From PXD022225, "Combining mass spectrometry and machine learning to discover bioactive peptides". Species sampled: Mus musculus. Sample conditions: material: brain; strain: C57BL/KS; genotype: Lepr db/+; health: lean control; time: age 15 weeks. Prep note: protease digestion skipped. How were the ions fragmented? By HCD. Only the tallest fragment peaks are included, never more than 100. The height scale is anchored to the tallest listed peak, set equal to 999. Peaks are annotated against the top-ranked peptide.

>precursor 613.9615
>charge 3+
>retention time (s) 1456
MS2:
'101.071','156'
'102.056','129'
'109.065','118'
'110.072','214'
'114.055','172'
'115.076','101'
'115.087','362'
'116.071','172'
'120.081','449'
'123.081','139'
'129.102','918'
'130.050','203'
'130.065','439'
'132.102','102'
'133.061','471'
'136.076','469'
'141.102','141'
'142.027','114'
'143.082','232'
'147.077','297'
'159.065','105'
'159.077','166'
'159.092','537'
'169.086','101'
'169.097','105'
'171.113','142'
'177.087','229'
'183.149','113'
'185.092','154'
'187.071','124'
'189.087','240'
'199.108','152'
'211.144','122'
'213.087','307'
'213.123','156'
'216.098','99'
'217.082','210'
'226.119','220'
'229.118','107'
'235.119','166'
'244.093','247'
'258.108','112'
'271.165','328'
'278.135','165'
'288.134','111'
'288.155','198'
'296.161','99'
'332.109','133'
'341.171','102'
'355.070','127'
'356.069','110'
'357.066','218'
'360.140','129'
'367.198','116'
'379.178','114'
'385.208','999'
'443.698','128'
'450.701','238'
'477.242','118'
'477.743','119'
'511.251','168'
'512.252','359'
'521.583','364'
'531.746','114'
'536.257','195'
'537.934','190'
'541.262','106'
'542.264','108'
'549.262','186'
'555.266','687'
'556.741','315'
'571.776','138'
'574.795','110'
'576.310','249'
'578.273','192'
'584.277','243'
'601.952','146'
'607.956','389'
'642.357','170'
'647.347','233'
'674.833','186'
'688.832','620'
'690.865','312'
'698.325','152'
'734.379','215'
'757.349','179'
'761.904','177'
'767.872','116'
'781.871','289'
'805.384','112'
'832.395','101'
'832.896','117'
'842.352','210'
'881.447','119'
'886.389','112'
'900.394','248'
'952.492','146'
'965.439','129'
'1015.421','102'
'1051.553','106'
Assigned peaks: 177.09 y2 +SA; 278.14 y3 +T; 698.33 y6 +PHW; 477.74 y9²⁺ +GKA; 542.26 y10²⁺ +E; 537.93 y14³⁺; 114.06 b1 +[Acetyl]-A; 757.35 b6; 379.18 b6²⁺; 886.39 b7 +E; 443.70 b7²⁺; 536.26 b9²⁺ +GK; 571.78 b10²⁺ +A; 688.83 b12²⁺ +PH; 781.87 b13²⁺ +W; 832.40 b14²⁺ +T; 159.08 y2-H2O; 607.96 parent-H2O³⁺; 102.06 imm(E); 110.07 imm(H); 159.09 imm(W); 832.90 b14²⁺ iso1
Likeliest peptide: [Acetyl]-ADERKDEGKAPHWTSA [99%]
Modifications: acetylation on the N-terminus
Elemental formula: C78H118N24O28
Precursor mass error: +4.3 ppm
Matched intensity: 21%
Protein: Microtubule-associated protein 2 (Map2, P20357)
Position in protein: 2-17
Neutral mass: 1838.863 Da
Order not fixed by the main ion series: E3-D6, G8-K9, P11-H12, S15-A16